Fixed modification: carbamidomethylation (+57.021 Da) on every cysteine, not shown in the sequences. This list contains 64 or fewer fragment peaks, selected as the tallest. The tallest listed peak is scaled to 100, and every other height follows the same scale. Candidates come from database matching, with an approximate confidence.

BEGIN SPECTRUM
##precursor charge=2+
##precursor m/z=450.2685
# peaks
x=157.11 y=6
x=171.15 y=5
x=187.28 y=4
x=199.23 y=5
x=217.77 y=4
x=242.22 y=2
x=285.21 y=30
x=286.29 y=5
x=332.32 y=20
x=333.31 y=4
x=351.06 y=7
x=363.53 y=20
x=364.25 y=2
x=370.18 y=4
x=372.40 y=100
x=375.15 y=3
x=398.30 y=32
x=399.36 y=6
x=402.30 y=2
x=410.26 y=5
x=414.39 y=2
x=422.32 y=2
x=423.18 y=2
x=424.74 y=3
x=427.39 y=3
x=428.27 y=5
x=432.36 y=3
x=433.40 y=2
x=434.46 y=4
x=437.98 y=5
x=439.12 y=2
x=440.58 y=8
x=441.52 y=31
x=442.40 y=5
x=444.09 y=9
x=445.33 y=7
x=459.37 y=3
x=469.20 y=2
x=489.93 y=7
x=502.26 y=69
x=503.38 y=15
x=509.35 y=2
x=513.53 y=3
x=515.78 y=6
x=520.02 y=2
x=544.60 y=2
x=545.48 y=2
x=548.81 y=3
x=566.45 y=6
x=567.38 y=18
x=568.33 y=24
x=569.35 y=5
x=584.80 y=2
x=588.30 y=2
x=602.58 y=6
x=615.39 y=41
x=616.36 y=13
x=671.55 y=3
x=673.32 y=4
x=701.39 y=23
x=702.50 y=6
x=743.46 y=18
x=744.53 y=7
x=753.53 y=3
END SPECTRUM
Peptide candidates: {"GVQIGINAK": "99%"}
Modified residues: none; Matched intensity: 65%; Measured neutral mass: 898.522 Da
Fragment ions:
y7++: 372.40
y5: 502.26
y6: 615.39
b4: 398.30
p-H2O++: 441.52
b3: 285.21
b6: 568.33
y3: 332.32
y7: 743.46
y5 13C: 503.38
y6 13C: 616.36
y7 13C: 744.53
b4 13C: 399.36
b2: 157.11
y4-NH3: 428.27
b6 13C: 569.35
b8: 753.53

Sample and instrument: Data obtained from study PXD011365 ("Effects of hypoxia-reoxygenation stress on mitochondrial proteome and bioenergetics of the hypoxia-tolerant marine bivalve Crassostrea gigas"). This one is from Magallana gigas. Sample details: material: gill mitochondria; extract: phosphoprotein-enriched mitochondrial proteins. Digestion of the proteins employed trypsin. Fragment tolerance: 0.5 m/z.